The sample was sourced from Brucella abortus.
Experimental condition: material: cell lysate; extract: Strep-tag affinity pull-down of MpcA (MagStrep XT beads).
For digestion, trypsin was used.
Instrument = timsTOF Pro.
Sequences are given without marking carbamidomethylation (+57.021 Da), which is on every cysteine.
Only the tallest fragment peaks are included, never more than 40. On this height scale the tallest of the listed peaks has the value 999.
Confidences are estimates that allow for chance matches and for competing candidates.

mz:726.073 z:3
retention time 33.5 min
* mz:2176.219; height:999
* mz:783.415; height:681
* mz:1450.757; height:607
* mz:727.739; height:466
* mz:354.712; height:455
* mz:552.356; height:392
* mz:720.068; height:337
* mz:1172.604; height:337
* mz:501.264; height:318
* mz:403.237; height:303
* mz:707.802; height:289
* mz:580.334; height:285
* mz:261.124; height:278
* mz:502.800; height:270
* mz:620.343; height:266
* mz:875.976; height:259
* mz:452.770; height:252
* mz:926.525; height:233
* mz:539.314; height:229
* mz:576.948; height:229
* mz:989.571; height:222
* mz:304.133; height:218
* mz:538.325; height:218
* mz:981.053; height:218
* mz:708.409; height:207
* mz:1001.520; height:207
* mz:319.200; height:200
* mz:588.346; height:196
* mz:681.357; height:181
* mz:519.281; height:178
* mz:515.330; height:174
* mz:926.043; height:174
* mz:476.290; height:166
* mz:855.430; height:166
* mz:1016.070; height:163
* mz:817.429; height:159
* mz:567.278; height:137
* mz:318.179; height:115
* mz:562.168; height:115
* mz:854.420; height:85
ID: TPQVNRPLVAVFAGNHGVTAK - 90%
Mods: none
Elemental formula: C97H158N30O27
Monoisotopic mass: 2175.1913 Da
Bond coverage: 4 of 20
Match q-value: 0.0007
Protein: Nicotinate-nucleotide--dimethylbenzimidazole phosphoribosyltransferase (cobT, Q57DN9)
Location: 61-81
Neutral mass: 2175.197 Da
Order not shown by the fragments: T1-P2, Q3-V11, F12-A13, G14-V18, T19-K21
Peak assignments:
* mz:2176.219; height:999; assignment:parent
* mz:783.415; height:681; assignment:y8
* mz:1450.757; height:607; assignment:n/a
* mz:727.739; height:466; assignment:n/a
* mz:354.712; height:455; assignment:n/a
* mz:552.356; height:392; assignment:n/a
* mz:720.068; height:337; assignment:parent-H2O+++
* mz:1172.604; height:337; assignment:n/a
* mz:501.264; height:318; assignment:y10++
* mz:403.237; height:303; assignment:n/a
* mz:707.802; height:289; assignment:n/a
* mz:580.334; height:285; assignment:n/a
* mz:261.124; height:278; assignment:n/a
* mz:502.800; height:270; assignment:n/a
* mz:620.343; height:266; assignment:n/a
* mz:875.976; height:259; assignment:n/a
* mz:452.770; height:252; assignment:n/a
* mz:926.525; height:233; assignment:n/a
* mz:539.314; height:229; assignment:n/a
* mz:576.948; height:229; assignment:n/a
* mz:989.571; height:222; assignment:y19++
* mz:304.133; height:218; assignment:n/a
* mz:538.325; height:218; assignment:n/a
* mz:981.053; height:218; assignment:y19-NH3++
* mz:708.409; height:207; assignment:n/a
* mz:1001.520; height:207; assignment:y10
* mz:319.200; height:200; assignment:y3
* mz:588.346; height:196; assignment:b11++
* mz:681.357; height:181; assignment:n/a
* mz:519.281; height:178; assignment:n/a
* mz:515.330; height:174; assignment:n/a
* mz:926.043; height:174; assignment:n/a
* mz:476.290; height:166; assignment:n/a
* mz:855.430; height:166; assignment:n/a
* mz:1016.070; height:163; assignment:n/a
* mz:817.429; height:159; assignment:n/a
* mz:567.278; height:137; assignment:n/a
* mz:318.179; height:115; assignment:n/a
* mz:562.168; height:115; assignment:n/a
* mz:854.420; height:85; assignment:n/a